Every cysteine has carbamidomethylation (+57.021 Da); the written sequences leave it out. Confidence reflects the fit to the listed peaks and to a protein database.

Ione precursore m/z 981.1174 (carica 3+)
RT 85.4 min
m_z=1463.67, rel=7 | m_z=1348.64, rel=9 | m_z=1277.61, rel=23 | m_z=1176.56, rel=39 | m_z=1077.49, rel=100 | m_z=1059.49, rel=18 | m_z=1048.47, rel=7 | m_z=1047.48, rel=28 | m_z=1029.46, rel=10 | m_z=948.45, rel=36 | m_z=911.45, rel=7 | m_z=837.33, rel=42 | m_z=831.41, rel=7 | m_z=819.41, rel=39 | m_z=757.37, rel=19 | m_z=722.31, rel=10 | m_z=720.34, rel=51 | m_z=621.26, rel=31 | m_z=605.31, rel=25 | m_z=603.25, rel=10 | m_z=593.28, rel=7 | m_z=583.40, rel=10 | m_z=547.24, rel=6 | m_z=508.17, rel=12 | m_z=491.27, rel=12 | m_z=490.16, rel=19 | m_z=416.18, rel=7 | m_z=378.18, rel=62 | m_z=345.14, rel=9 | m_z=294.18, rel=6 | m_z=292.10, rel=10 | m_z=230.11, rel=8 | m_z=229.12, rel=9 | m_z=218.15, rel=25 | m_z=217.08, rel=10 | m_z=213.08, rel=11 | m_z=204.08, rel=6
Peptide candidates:
- SESGM[+15.9949]ITDPITTTQDATVEEVDNLCAK (very strong)
Modifications: oxidation on M5
Chemical formula: C119H197N31O51S2
Monoisotopic mass: 2940.3216 Da
Bonds covered: 18 of 26
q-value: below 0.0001
Source protein: IMP dehydrogenase (guaB, A0ACD4B9H0)
Neutral mass: 2940.330 Da
Marked peaks: 217.08 b2 | 218.15 y2 | 229.12 internal VE | 230.11 internal TQ | 292.10 internal SGM[+15.9949] | 345.14 internal TQD | 378.18 y3 | 490.16 b5-H2O | 491.27 y4 | 508.17 b5 | 603.25 b6-H2O | 605.31 y5 | 621.26 b6 | 720.34 y6 | 722.31 b7 | 819.41 y7 | 837.33 b8 | 948.45 y8 | 1029.46 b10-H2O | 1047.48 b10 | 1059.49 y9-H2O | 1077.49 y9 | 1176.56 y10 | 1277.61 y11 | 1348.64 y12 | 1463.67 y13

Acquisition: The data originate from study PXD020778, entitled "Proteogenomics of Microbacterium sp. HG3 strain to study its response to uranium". The sample was obtained from Microbacterium sp. Sample details: strain: HG3. Digest: trypsin. Recorded on Q Exactive HF.